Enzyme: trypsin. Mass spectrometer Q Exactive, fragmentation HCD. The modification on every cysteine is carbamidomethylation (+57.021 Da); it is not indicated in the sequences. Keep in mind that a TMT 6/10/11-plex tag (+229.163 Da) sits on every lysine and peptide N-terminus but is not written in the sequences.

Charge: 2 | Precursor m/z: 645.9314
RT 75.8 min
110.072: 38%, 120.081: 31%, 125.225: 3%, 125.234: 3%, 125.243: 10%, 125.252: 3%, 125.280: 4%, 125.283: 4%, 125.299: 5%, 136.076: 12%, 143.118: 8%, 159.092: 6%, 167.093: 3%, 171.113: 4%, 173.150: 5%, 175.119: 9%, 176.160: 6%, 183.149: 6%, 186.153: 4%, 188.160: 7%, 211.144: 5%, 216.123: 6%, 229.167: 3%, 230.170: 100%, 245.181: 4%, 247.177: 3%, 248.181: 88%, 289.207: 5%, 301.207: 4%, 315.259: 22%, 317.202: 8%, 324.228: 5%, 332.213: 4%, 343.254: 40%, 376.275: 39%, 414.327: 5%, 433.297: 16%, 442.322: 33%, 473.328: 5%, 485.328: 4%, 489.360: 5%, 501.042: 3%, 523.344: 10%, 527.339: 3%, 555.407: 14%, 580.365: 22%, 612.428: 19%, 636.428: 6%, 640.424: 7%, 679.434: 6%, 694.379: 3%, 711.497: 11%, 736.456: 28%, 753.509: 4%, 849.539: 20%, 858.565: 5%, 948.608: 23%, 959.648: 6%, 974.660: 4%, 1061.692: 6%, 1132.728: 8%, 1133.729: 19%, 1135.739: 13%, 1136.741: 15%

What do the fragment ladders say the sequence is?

Charge 2+ and m/z 645.9314 put the neutral mass of the precursor at 1289.848 Da.

We read the y series from the C-terminus, starting from water plus a proton (19.018):
y1 376.275: +357.257 = K(+229.16)
y2 433.297: +57.022 = G
y3 580.365: +147.068 = F
y4 679.434: +99.069 = V
y5 736.456: +57.022 = G
y6 849.539: +113.083 = L/I
y7 948.608: +99.069 = V
Taking the last y ion from MH+ leaves 342.25 = L/I with the terminal +229.16

b series | from N-terminus | start H+ (1.007):
b1 343.254: +342.247 = L/I with the terminal +229.16
b2 442.322: +99.068 = V
b3 555.407: +113.085 = L/I
b4 612.428: +57.021 = G
b5 711.497: +99.069 = V
b6 858.565: +147.068 = F
End of the b ladder to MH+ - H2O: 414.28 = maybe G + K(+229.16); order not shown

Match = IVIGVFGK, mass (calc.) = 1289.848 Da. These steps cannot tell L from I.

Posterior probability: 0.99
Matched peaks: 120.081 Imm-F | 230.170 cleaved tag | 315.259 a1 | 343.254 b1 | 376.275 y1 | 414.327 a2 | 433.297 y2 | 442.322 b2 | 555.407 b3 | 580.365 y3 | 612.428 b4 | 679.434 y4 | 711.497 b5 | 736.456 y5 | 849.539 y6 | 858.565 b6 | 948.608 y7